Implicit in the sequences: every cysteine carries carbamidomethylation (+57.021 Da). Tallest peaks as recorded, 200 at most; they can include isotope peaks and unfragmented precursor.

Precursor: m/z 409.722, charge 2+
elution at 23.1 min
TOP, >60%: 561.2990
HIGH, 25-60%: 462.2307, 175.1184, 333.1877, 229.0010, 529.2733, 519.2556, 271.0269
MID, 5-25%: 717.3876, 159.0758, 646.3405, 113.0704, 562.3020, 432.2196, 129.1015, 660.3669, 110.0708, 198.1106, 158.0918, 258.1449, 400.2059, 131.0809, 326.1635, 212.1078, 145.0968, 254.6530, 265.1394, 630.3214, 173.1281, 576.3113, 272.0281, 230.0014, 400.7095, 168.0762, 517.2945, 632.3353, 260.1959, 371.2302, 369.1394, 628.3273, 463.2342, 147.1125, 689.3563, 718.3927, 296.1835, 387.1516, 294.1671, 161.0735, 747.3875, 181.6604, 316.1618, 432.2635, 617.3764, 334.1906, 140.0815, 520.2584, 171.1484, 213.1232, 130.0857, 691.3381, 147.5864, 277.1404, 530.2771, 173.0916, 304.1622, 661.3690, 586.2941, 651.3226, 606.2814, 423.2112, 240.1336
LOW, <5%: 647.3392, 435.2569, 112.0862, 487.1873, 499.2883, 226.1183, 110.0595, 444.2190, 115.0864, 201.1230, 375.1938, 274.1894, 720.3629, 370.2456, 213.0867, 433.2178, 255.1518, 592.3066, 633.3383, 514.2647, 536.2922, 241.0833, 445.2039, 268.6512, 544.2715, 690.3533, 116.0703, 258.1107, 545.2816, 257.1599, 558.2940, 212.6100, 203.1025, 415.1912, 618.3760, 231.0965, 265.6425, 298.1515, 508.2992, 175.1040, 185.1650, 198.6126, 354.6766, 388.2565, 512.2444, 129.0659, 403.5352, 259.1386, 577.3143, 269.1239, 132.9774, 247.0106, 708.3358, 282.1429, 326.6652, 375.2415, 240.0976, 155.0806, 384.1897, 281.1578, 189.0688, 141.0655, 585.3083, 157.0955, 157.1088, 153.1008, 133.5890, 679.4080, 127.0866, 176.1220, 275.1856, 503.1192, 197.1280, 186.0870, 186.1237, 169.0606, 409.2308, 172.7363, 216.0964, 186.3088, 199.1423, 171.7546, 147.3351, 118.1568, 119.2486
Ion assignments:
561.2990: y5
462.2307: y4
175.1184: y1
333.1877: y3
717.3876: y7
159.0758: b2
562.3020: y5 M+1
660.3669: y6
158.0918: y1-17
258.1449: b3
131.0809: a2
463.2342: y4 M+1
718.3927: y7 M+1
316.1618: y3-17
334.1906: y3 M+1
661.3690: y6 M+1
240.1336: b3-18
112.0862: R-17 immonium
444.2190: y4-18
445.2039: y4-17
544.2715: y5-17
259.1386: y2-17
141.0655: b2-18
157.1088: y1-18
176.1220: y1 M+1
Peptide: TGVVEGTR (prob. 99%)
Matched intensity: 34%
Bonds covered: 6 of 7
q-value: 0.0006
Species: Mycobacterium tuberculosis
Residues the ladder does not order: G6-T7
Probable co-eluting peptide: QGLSGAER [z=2] - b2 186.0870, y2 304.1622, y4 432.2196, b6 514.2647, y5 519.2556, y6 632.3353, y7 689.3563

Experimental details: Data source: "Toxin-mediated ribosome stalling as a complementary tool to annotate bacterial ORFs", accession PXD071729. The sample comes from Mycobacterium tuberculosis H37Rv. The digestion used trypsin. Spectra were acquired on Orbitrap Eclipse.